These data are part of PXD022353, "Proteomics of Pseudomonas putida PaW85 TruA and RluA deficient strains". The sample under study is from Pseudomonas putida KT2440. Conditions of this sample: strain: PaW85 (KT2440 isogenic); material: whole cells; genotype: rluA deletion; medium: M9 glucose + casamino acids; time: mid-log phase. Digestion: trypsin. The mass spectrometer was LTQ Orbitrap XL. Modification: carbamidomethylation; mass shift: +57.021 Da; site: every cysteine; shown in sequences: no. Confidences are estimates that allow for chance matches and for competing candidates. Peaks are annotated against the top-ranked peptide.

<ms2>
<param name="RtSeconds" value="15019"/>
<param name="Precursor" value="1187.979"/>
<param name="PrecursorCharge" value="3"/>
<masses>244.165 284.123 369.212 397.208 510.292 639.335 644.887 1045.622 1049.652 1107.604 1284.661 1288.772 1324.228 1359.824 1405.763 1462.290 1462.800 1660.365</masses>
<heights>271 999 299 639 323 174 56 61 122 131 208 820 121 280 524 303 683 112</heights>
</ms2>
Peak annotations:
  244.165 y2+
  284.123 internal-PAD
  397.208 internal-IPAD
  510.292 internal-PADII
  639.335 b6+
  644.887 y12++
  1049.652 y9+
  1288.772 y12+
  1324.228 y24++
  1359.824 y13+
  1405.763 y25++
  1462.290 y26++
  1462.800 y26++ 13C
Rank 1: EIPADIIYEDDQILAFKDIAPAAPVHFLVIPK
Confidence in the match: 0.60
Lower-ranked matches: another sequence or form (confidence 0.40)
Precursor neutral mass: 3560.915 Da